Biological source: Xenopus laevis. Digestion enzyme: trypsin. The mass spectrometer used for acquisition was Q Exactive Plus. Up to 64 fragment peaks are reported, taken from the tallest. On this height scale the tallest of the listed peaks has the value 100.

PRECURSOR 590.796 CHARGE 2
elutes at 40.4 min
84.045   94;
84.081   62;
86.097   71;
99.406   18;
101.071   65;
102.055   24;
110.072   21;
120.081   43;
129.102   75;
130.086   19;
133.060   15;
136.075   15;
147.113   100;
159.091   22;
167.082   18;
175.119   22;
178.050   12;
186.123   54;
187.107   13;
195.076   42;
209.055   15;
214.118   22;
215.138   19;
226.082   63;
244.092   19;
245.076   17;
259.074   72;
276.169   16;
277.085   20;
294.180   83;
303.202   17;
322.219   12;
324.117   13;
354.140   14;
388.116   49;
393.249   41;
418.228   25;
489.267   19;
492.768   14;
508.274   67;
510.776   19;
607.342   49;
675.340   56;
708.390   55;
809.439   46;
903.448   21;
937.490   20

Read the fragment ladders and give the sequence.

Since the precursor at m/z 590.796 has charge 2+, its neutral mass is 1179.577 Da.

Beginning at water plus a proton (19.018), read the y ions from the C-terminus:
y1 147.113: +128.095 = K
y2 294.180: +147.067 = F
y3 393.249: +99.069 = V
y4 508.274: +115.025 = D
y5 607.342: +99.068 = V
y6 708.390: +101.048 = T
y7 809.439: +101.049 = T
y8 937.490: +128.051 = Q
Remainder from the last y ion to MH+: 243.09 = a mass that would fit D + Q, or E + N, or G + W

Result: (243.09 Da)QTTVDVFK, incomplete where a mass is shown.

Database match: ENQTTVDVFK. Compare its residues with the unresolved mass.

EN weighs 243.086, for the gap of 243.09.
The peptide's calculated mass is 1179.577 Da.

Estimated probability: 99%
Identified fragments: 84.05 (E-H2O immonium), 84.08 (K-NH3 immonium), 101.07 (Q immonium), 102.06 (a1), 120.08 (F immonium), 129.10 (y1-H2O), 130.09 (y1-NH3), 147.11 (y1), 226.08 (b2-H2O), 244.09 (b2), 276.17 (y2-H2O), 294.18 (y2), 354.14 (b3-H2O), 393.25 (y3), 508.27 (y4), 607.34 (y5), 708.39 (y6), 809.44 (y7), 937.49 (y8)